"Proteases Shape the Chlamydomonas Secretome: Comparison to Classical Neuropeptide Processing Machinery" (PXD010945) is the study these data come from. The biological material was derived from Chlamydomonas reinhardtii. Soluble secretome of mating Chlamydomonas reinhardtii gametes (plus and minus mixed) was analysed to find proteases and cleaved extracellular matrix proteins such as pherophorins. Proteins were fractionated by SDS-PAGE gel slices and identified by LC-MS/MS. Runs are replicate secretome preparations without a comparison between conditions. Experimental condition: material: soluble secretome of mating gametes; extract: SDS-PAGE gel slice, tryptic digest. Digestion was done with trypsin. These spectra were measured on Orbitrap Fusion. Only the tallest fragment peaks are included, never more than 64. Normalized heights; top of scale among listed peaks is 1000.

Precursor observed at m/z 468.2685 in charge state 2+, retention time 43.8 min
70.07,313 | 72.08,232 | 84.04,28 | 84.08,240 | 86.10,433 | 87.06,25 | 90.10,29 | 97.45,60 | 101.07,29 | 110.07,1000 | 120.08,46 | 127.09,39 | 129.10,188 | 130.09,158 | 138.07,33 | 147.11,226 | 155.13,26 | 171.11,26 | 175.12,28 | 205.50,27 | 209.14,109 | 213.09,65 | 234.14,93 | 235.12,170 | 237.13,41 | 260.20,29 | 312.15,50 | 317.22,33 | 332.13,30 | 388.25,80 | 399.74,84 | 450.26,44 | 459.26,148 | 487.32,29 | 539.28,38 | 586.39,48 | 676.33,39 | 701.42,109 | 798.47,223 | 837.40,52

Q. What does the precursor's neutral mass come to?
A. Using (m/z − 1.00728) × 2, the mass is 934.522 Da.

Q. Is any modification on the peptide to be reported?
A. None to report.

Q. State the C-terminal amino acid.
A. Lysine, written K.

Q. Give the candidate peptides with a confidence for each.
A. HPDVVAGIK, probability 0.99

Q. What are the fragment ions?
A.
- y1 +K, 147.11
- y2 +I, 260.20
- y3 +G, 317.22
- y4 +A, 388.25
- y5 +V, 487.32
- y6 +V, 586.39
- y7 +D, 701.42
- y8 +P, 798.47
- y8 2+, 399.74
- b2 +HP, 235.12
- b7, 676.33
- y1-H2O, 129.10
- y1-NH3, 130.09
- b3-H2O, 332.13
- parent-H2O 2+, 459.26
- internal VA, 171.11
- internal PD, 213.09
- internal PDV, 312.15
- internal PDVVAG, 539.28
- imm. P, 70.07
- imm. V, 72.08
- imm. K-NH3, 84.08
- imm. L/I, 86.10
- imm. H, 110.07

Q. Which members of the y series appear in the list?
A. y1, y2, y3, y4, y5, y6, y7 and y8.